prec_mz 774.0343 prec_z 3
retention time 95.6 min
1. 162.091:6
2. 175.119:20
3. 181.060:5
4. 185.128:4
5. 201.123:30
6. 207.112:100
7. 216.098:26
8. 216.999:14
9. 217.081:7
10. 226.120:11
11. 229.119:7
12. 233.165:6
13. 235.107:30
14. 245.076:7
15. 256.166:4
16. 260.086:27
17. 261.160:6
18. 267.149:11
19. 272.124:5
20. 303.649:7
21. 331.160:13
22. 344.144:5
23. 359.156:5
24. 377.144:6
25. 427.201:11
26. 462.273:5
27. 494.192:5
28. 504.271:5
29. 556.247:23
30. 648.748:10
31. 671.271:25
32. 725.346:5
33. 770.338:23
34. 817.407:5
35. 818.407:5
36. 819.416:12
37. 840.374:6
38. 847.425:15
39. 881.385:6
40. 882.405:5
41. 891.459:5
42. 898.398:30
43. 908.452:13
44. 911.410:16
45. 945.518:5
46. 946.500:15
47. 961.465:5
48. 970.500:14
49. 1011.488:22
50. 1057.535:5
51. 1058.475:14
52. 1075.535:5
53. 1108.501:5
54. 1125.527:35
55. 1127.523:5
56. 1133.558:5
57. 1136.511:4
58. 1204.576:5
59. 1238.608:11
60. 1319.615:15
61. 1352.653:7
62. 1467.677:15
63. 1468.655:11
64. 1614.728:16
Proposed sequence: SFSGDVLFDNINLQVDEHDR
Assignment confidence: 0.99
Error: +1.9 ppm | Matched intensity: 57% | Backbone bonds with an ion: 14 of 19 | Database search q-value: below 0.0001 | From protein: ATP-binding cassette domain-containing protein (IGS65_001485, A0AAX1K3F4) | Protein's organism: Streptococcus mutans | Order taken from the database: S1-F2, S3-D5, V6-L7, H18-D19
Fragment ions: 175.12 = y1; 207.11 = a2; 217.08 = internal DE-CO; 233.17 = internal LF-CO; 235.11 = b2; 245.08 = internal DE; 260.09 = internal SGD; 261.16 = internal LF; 272.12 = internal GDV; 344.14 = internal VDE; 359.16 = internal SGDV; 377.14 = internal FDN; 427.20 = y3; 494.19 = b5; 556.25 = y4; 671.27 = y5; 725.35 = y12-H2O^2; 770.34 = y6; 881.39 = y7-NH3; 898.40 = y7; 1011.49 = y8; 1108.50 = y9-NH3; 1125.53 = y9; 1238.61 = y10; 1352.65 = y11; 1467.68 = y12; 1614.73 = y13

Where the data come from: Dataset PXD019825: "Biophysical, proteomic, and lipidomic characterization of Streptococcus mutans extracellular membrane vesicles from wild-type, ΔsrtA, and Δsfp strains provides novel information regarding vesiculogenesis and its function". The specimen is from Streptococcus mutans serotype C. Recorded for this sample: material: cytoplasmic membrane; medium: Terleckyj defined medium; genotype: srtA deletion. Proteolytic enzyme: trypsin. Mass spectrometer used: Q Exactive HF.